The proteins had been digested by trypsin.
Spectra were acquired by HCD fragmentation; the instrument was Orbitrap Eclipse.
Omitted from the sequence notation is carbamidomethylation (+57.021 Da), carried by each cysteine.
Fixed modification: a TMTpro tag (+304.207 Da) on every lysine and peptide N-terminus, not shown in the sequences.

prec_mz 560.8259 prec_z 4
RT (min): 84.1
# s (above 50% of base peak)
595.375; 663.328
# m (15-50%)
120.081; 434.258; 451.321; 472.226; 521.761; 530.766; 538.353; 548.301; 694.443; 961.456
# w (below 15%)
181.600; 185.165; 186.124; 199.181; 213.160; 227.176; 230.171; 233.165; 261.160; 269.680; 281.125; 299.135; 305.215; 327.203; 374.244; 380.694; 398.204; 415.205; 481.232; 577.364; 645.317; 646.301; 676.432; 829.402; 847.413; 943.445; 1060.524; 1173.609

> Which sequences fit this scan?
ENDPSNVLLFLVGSK [0.99]

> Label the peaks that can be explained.
663.328 b3 | 595.375 y3 | 961.456 b6 | 451.321 y1 | 120.081 imm. F | 538.353 y2 | 548.301 b2 | 694.443 y4 | 434.258 b1 | 305.215 whole tag | 577.364 y3-H2O | 829.402 b5-H2O | 1060.524 b7 | 847.413 b5 | 299.135 int. PSN | 261.160 int. LF | 281.125 int. PSN-H2O | 398.204 int. PSNV | 233.165 int. LF-CO | 185.165 int. VL-CO | 227.176 int. LL | 374.244 int. LLF | 1173.609 b8 | 213.160 int. VL | 327.203 int. NVL | 645.317 b3-H2O | 646.301 b3-NH3 | 676.432 y4-H2O | 269.680 y2^2 | 943.445 b6-H2O | 199.181 int. LL-CO

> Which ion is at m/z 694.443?
Ion: y4. m/z: 694.443. Corresponds to the last 4 residues (VGSK), charge 1+.

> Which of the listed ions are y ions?
y1, y2, y3 and y4.